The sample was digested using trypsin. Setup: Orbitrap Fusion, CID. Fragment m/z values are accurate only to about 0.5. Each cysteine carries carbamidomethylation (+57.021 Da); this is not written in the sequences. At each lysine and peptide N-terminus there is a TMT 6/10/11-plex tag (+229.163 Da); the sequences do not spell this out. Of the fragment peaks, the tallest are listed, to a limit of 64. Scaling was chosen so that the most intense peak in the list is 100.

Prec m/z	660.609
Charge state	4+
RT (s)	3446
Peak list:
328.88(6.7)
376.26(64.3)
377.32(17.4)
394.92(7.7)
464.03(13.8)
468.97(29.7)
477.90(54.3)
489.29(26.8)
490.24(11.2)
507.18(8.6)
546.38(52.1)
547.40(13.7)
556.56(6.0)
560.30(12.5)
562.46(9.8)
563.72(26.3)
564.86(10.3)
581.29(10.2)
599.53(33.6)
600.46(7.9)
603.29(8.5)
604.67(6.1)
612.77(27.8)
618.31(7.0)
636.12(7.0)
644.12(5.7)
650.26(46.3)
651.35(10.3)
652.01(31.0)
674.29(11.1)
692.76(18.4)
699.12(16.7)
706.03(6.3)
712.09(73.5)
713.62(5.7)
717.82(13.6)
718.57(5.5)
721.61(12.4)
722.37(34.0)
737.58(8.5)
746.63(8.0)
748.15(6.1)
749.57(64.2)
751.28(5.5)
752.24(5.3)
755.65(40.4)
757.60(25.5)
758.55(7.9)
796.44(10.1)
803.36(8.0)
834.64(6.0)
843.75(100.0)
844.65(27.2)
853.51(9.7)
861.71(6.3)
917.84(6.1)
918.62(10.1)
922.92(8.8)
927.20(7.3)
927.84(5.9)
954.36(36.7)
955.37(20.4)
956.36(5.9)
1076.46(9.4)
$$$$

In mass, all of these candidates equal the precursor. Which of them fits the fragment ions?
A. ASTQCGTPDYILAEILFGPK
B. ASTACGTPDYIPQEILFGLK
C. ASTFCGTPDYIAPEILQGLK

Answer: C

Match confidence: 99%
Explained peaks:
| m/z | ion |
|---|---|
| 376.26 | y1 |
| 546.38 | y3 |
| 674.29 | y4 |
| 599.53 | y9++ |
| 737.58 | y11++ |
| 843.75 | y13++ |
| 922.92 | y15++ |
| 796.44 | b5 |
| 853.51 | b6 |
| 954.36 | b7 |
| 477.90 | b7++ |
| 757.60 | b12++ |
| 834.64 | y13-H2O++ |
| 618.31 | b4-H2O |
| 489.29 | b3 or y2 |
| 1076.46 | y17++ or b18++ |
| 377.32 | y1 isotope |
| 547.40 | y3 isotope |
| 955.37 | b7 isotope |